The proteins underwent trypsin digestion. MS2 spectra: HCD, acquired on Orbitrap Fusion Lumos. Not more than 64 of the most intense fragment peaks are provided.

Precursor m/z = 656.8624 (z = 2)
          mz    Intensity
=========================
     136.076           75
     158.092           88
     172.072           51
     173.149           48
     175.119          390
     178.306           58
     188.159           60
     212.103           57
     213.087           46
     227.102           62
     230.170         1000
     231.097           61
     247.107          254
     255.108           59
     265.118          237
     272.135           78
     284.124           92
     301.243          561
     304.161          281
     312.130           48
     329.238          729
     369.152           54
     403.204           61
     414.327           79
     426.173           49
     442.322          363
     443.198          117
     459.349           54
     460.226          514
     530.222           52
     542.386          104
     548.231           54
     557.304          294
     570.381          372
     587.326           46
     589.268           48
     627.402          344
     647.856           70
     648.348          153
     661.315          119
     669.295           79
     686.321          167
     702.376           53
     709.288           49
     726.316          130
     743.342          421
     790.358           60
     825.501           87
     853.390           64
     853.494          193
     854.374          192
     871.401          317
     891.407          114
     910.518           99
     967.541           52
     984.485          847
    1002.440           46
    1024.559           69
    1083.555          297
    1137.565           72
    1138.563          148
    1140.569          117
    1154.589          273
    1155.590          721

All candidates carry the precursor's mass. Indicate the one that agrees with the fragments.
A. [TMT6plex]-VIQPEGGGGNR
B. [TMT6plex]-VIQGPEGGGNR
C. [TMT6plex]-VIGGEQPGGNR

B, sequence [TMT6plex]-VIQGPEGGGNR. Looking at matched b and y ions, we get 13 for A, 16 for B and 9 for C.

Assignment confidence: very strong
Fragment matches: y1-17 at 158.092; GN internal at 172.072; y1 at 175.119; PE internal at 227.102; cleaved tag at 230.170; y2-17 at 272.135; GPE internal at 284.124; a1 at 301.243; b1 at 329.238; y4 at 403.204; a2 at 414.327; b2 at 442.322; y5-17 at 443.198; y5 at 460.226; a3 at 542.386; b3 at 570.381; y6 at 589.268; b4 at 627.402; p-18^2+ at 647.856; p-17^2+ at 648.348; y7-17 at 669.295; y7 at 686.321; y8-17 at 726.316; y8 at 743.342; a6 at 825.501; y9-18 at 853.390; b6 at 853.494; y9-17 at 854.374; y9 at 871.401; b7 at 910.518; b8 at 967.541; y10 at 984.485; b9 at 1024.559